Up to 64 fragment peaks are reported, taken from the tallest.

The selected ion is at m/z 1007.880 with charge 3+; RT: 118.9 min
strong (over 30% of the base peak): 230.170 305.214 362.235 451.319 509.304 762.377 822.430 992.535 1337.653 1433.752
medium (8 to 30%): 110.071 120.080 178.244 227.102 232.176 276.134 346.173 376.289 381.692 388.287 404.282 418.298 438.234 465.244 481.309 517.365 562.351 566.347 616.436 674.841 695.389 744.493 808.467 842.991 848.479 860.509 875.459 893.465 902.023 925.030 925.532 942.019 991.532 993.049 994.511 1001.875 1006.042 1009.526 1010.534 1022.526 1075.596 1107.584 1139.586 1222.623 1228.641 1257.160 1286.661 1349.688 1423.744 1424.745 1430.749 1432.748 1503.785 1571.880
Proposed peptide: [TMTpro]-GFPTDATLDDIK[TMTpro]EW[Oxidation]LEDK[TMTpro] (highly likely, 90%)
PTMs: a TMTpro tag on the N-terminus, a TMTpro tag on K12, oxidation on W14 and a TMTpro tag on K18; Molecular formula: C118[13C]21H216N24[15N]6O43; Explained intensity: 58%; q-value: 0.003; Source protein: Lupus La protein (SSB, P05455); Species: Homo sapiens; Measured neutral mass: 3020.618 Da; Residues the ladder does not order: P3-D5
Ions assigned:
y5-H2O	992.535
y1	451.319
b2	509.304
b5	822.430
b10	1337.653
b1	362.235
intact tag	305.214
y5	1010.534
b12^2+	942.019
a2	481.309
imm(F)	120.080
b6-H2O	875.459
y3	695.389
y2	566.347
y8^2+	842.991
y6	1139.586
y16^2+	1257.160
internal K[TMTpro]E	562.351
y4	808.467
b8	1107.584
parent-H2O^3+	1001.875
b6	893.465
y11-NH3^2+	1006.042
b9	1222.623
b7	994.511
internal FPT	346.173
y7	1571.880
b16^2+	1228.641

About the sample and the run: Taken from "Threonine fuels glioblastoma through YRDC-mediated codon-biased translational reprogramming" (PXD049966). Taxonomy: Homo sapiens. The sample: strain: GSC456; material: glioblastoma stem cells; health: glioblastoma; fraction: 04. Protease for the digest: trypsin. Mass spectrometer Orbitrap Fusion Lumos, fragmentation HCD.